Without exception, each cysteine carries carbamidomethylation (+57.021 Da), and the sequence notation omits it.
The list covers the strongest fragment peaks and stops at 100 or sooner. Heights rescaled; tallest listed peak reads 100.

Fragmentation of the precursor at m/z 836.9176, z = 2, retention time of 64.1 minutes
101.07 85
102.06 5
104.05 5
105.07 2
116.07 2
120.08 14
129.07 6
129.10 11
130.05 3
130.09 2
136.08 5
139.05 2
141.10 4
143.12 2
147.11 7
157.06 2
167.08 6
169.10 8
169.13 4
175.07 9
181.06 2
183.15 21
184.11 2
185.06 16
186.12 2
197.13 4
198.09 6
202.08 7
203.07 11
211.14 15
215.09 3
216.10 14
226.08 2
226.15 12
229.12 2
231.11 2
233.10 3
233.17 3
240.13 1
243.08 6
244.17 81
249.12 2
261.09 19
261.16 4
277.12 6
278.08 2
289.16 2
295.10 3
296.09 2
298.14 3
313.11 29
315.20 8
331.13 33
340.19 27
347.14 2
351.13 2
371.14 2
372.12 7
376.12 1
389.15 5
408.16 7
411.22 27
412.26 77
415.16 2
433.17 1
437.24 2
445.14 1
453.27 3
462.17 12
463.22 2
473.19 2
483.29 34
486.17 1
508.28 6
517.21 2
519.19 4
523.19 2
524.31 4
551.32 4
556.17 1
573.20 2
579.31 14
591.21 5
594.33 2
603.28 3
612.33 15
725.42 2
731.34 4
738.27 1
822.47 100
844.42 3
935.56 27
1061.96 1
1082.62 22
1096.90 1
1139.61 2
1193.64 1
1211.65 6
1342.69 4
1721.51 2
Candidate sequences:
1. DSQMEFLPIEAPAPK | 99%
Modifications: none
Calculated monoisotopic mass: 1671.8178 Da
Precursor error: +1.7 ppm
Bonds covered: 13 of 14
Precursor neutral mass: 1671.821 Da
Fragment ions: 147.11 y1 | 244.17 y2 | 315.20 y3 | 412.26 y4 | 483.29 y5 | 612.33 y6 | 725.42 y7 | 822.47 y8 | 935.56 y9 | 1082.62 y10 | 1342.69 y12 | 203.07 b2 | 331.13 b3 | 462.17 b4 | 591.21 b5 | 738.27 b6 | 129.10 y1-H2O | 130.09 y1-NH3 | 226.15 y2-H2O | 594.33 y6-H2O | 185.06 b2-H2O | 313.11 b3-H2O | 445.14 b4-NH3 | 573.20 b5-H2O | 175.07 a2 | 141.10 int. AP-CO | 169.10 int. AP | 183.15 int. LP-CO | 198.09 int. SQ-H2O | 211.14 int. LP | 216.10 int. SQ | 233.10 int. ME-CO | 233.17 int. FL-CO | 240.13 int. APA | 243.08 int. ME-H2O | 249.12 int. EF-CO | 261.09 int. ME | 261.16 int. FL | 277.12 int. EF | 298.14 int. EAP | 340.19 int. PIE | 347.14 int. SQM | 371.14 int. QME-H2O | 389.15 int. QME | 408.16 int. MEF | 411.22 int. PIEA | 453.27 int. LPIE | 508.28 int. PIEAP | 579.31 int. PIEAPA | 101.07 imm. Q | 102.06 imm. E | 104.05 imm. M | 120.08 imm. F

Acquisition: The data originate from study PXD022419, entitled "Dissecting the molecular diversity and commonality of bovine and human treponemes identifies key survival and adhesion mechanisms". Sample details: material: cell pellet. Digestion of the proteins employed trypsin. Acquisition instrument: Q Exactive.